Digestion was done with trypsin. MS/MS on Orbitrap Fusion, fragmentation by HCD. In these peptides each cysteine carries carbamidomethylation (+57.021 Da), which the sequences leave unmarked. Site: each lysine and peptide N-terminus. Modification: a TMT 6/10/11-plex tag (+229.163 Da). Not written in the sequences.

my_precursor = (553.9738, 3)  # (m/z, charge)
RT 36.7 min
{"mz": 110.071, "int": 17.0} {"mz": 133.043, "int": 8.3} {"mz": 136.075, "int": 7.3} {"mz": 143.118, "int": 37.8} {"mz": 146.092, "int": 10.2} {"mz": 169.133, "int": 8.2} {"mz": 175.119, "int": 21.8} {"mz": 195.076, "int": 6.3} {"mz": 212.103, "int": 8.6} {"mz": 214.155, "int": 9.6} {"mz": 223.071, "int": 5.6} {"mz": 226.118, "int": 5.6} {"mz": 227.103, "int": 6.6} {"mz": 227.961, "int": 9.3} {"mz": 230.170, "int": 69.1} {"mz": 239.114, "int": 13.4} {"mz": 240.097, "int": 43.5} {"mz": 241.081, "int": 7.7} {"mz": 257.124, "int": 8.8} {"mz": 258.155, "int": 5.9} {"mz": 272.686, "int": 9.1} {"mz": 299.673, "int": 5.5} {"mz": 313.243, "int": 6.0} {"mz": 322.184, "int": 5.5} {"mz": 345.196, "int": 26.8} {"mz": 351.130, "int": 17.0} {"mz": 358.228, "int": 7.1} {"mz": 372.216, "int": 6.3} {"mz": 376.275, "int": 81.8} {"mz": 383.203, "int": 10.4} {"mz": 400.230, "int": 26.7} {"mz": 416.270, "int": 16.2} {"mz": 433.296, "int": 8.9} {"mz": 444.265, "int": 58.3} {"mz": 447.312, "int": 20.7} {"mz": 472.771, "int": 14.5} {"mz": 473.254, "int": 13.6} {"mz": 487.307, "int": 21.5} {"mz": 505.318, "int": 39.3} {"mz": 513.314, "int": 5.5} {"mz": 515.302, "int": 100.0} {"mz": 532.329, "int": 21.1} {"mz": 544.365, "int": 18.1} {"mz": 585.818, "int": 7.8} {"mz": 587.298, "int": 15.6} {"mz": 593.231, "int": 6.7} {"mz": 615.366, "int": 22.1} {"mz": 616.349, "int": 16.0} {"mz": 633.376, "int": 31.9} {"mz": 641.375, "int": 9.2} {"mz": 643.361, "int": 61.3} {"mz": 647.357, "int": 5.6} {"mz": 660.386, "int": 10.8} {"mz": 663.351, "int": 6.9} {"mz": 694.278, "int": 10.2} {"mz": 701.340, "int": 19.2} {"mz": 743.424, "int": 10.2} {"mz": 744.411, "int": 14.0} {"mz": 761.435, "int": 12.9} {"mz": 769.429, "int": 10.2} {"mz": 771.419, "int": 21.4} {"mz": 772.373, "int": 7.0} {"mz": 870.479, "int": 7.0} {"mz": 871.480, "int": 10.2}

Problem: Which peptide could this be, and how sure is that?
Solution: DVAQQQQQEK
Confidence in the match: confident

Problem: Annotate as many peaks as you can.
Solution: y1 +K at 376.275, y2 +E at 505.318, y3 +Q at 633.376, y4 +Q at 761.435, b1 +D at 345.196, b2 +V at 444.265, b3 +A at 515.302, b4 +Q at 643.361, b5 +Q at 771.419, y3-H2O at 615.366, y3-NH3 at 616.349, y4-H2O at 743.424, y4-NH3 at 744.411, y4-H2O²⁺ at 372.216, y5-H2O at 871.480, a2 at 416.270, a3 at 487.307, int. QQ at 257.124, whole tag at 230.170

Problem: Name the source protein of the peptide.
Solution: non-specific serine/threonine protein kinase (CG8878, L0CPD7), residues 590 to 599; it is shared, with other genes numbering 2.

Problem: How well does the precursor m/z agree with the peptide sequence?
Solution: By calculation the m/z is 553.9737, which means an error of +0.1 ppm.

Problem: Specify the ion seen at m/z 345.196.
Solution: You are looking at b1 at m/z 345.196, which corresponds to the first residue (D), charge 1+.